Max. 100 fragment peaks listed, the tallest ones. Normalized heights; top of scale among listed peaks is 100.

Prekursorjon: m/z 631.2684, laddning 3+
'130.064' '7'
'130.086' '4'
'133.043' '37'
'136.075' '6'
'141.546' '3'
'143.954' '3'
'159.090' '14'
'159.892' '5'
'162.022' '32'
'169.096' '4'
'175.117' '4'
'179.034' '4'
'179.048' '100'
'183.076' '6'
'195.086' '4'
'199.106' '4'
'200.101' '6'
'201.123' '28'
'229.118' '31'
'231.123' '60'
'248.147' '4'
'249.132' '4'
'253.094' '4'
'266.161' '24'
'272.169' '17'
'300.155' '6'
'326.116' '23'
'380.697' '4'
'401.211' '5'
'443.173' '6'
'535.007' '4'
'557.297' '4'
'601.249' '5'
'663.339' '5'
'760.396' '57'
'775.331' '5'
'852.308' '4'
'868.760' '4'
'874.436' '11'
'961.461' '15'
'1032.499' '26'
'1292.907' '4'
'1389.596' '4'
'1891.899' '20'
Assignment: KHPTEDWEKDEGNFC(cam) [60%]
Measured neutral mass: 1890.783 Da
Fragment annotation: 179.048 [y1], 133.043 [immonium C(cam)], 266.161 [b2], 326.116 [y2], 159.090 [immonium W], 775.331 [b13-17(2+)], 852.308 [y7-17], 248.147 [b2-18], 249.132 [b2-17]

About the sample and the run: The sample under study is from Homo sapiens. Conditions of this sample: material: cerebrospinal fluid. Digest: trypsin. The instrument in this experiment was Q Exactive. Fragment m/z values are singly charged equivalents where a charge could be assigned, and as recorded otherwise.